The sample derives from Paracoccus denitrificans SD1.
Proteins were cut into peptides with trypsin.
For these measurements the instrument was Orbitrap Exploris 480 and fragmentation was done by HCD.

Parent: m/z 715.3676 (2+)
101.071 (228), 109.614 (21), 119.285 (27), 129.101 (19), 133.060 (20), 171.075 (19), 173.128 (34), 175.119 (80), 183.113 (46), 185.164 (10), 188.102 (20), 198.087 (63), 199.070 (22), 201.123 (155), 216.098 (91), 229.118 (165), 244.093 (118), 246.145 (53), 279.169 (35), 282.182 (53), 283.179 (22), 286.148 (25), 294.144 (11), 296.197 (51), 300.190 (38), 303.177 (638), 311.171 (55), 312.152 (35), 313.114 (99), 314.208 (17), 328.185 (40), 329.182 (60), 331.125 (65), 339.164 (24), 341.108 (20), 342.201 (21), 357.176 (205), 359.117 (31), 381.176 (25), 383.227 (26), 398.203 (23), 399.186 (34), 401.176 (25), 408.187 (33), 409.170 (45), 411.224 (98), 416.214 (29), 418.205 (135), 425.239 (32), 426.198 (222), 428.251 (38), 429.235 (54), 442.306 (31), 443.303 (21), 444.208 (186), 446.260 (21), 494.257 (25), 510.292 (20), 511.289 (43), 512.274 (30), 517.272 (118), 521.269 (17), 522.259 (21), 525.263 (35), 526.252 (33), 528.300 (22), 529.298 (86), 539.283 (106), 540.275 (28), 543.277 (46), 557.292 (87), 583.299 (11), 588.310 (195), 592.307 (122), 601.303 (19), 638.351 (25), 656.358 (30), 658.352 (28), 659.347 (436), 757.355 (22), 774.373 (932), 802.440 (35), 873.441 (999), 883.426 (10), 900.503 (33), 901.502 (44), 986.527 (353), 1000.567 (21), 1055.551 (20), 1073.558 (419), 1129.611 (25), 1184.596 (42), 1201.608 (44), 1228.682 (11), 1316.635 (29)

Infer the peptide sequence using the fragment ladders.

The uncharged mass of the precursor at m/z 715.3676 (2+) is 1428.721 Da.

For the y series, read from the C-terminus and start from water plus a proton (19.018):
y1 175.119: +156.101 = R
y2 303.177: +128.058 = Q
y3 418.205: +115.028 = D
y4 517.272: +99.067 = V
y5 588.310: +71.038 = A
y6 659.347: +71.037 = A
y7 774.373: +115.026 = D
y8 873.441: +99.068 = V
y9 986.527: +113.086 = L/I
y10 1073.558: +87.031 = S
y11 1201.608: +128.050 = Q
y12 1316.635: +115.027 = D
Remaining mass between the last y ion and MH+: 113.09 = L/I

b ladder, starting at 1.007 for a proton, read from the N-terminus:
b2 229.118: +228.111 = a gap (could be D + L/I, or E + V, or M + P, in either order)
b3 357.176: +128.058 = Q
b4 444.208: +87.032 = S
b5 557.292: +113.084 = L/I
b6 656.358: +99.066 = V

The peptide in the match is LDQSLVDAAVDQR, at 1428.721 Da by calculation. Note that the steps do not separate L from I.

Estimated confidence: 0.99
Fragment assignments: y8 at 873.44, y7 at 774.37, y2 at 303.18, y6 at 659.35, y10 at 1073.56, y9 at 986.53, imm(Q) at 101.07, b4-18 at 426.20, b3 at 357.18, y5 at 588.31, b4 at 444.21, b2 at 229.12, a2 at 201.12, y3 at 418.21, y11-18^2 at 592.31, int DQ at 244.09, y4 at 517.27, b5-18 at 539.28, int DQS-18 at 313.11, int QS at 216.10, b5 at 557.29, a5 at 529.30, y1 at 175.12, int DQS at 331.13, int QS-18 at 198.09, a3 at 329.18, y11 at 1201.61, y11-17 at 1184.60, int LVD at 328.19, int QSLV at 428.25, b6 at 656.36, a4 at 416.21, y12 at 1316.64, y2-17 at 286.15, b6-18 at 638.35, y3-17 at 401.18, b3-18 at 339.16, y10-18 at 1055.55, int QS-28 at 188.10
Another precursor seems to contribute: VTVEVVETEPVVK (2+), giving b3 at 300.19, b4 at 429.24, b5 at 528.30, y8 at 900.50